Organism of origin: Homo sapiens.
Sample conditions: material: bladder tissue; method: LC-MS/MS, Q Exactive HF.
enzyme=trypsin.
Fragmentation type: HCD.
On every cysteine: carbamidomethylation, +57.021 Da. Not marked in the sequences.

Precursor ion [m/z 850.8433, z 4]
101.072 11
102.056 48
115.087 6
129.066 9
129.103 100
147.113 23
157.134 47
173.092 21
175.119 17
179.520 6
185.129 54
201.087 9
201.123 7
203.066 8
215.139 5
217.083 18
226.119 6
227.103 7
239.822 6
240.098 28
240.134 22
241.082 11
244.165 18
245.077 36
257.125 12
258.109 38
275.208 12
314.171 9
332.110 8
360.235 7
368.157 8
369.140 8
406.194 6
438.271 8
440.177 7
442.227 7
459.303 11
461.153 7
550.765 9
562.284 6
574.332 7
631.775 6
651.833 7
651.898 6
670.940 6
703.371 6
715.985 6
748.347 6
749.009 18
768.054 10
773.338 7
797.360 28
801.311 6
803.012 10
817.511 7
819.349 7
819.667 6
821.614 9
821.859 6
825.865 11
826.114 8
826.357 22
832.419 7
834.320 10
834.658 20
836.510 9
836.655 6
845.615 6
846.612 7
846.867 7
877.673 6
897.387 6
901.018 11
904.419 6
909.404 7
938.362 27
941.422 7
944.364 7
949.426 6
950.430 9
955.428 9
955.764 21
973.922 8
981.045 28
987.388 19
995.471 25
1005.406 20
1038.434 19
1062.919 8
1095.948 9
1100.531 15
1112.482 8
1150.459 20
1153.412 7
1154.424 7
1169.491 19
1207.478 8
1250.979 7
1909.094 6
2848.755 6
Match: ALEQQEAESDSSDTEEKDDDDDDEEDVGKR as its M+1 isotope, about even; or ALEQQ(deam)EAESDSSDTEEKDDDDDDEEDVGKR, less likely
Deamidation and a 13C precursor both add about 1 Da.
Source protein: Protein MAK16 homolog (MAK16, Q9BXY0); Location: 189-218; Organism: Homo sapiens; Measured neutral mass: 3399.344 Da (M+1 peak)
Fragment matches (top candidate): b2 185.129 | immonium E 102.056 | a2 157.134 | y22+++ iso1 834.658 | y17++ 1005.406 | y1 175.119 | immonium Q 101.072 | y24+++ 901.018 | y4 459.303 | y22+++ 834.320 | b3 314.171 | y18++ 1062.919 | y21++ 1207.478 | y22++ 1250.979 | y3 360.235 | y5 574.332 | b4 442.227 | y7 832.419 | y6 703.371